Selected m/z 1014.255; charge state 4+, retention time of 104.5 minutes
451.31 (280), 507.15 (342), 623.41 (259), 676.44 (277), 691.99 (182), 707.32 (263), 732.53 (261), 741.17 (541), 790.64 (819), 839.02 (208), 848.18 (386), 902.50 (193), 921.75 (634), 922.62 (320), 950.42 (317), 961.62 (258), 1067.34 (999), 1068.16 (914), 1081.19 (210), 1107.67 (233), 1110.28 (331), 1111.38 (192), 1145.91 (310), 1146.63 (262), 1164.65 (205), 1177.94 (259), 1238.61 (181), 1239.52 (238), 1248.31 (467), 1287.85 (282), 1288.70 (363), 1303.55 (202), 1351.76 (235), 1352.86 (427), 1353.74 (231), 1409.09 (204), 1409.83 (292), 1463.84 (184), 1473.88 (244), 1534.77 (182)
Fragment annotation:
m/z 1067.34: b15++
m/z 790.64: b11++
m/z 921.75: b13++
m/z 741.17: b10++
m/z 848.18: b12++
m/z 507.15: y4
m/z 1110.28: y10
m/z 950.42: y9
m/z 1287.85: y22++
m/z 676.44: y12++
m/z 707.32: y6
m/z 961.62: y17++
m/z 1351.76: y12
m/z 1409.09: b21++
m/z 1111.38: y10 isotope
m/z 1463.84: b10-NH3 or b22-H2O++
m/z 1238.61: y11
Proposed peptides:
1) [TMTpro]-HLFQPVINQVVDFYQPTC[Carbamidomethyl]IVLQC[Carbamidomethyl]GADSLGC[Carbamidomethyl]DR - 0.90
Modifications: a TMTpro tag on the N-terminus, carbamidomethylation on C18, carbamidomethylation on C23 and carbamidomethylation on C30
Molecular formula: C172[13C]7H278N46[15N]2O53S3
Calculated monoisotopic mass: 4052.9872 Da
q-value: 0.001
Species: Homo sapiens
Measured neutral mass: 4052.991 Da
Order not fixed by the main ion series: H1-V10, Y14-Q15, P16-V20, G24-D26, S27-L28, G29-R32

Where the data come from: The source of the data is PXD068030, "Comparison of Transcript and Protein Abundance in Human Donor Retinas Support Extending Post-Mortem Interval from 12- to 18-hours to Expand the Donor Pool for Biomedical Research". Taxonomy: Homo sapiens. Experimental condition: material: retina (macular punch inferior to fovea); mixed in multiplex: post-mortem interval 12 h and 18 h, 7 donors; fraction: high pH fraction 34% acetonitrile. Peptides were produced with trypsin as the protease. The instrument was Orbitrap Eclipse, and the fragmentation method was CID. Fragment tolerance: 0.5 m/z.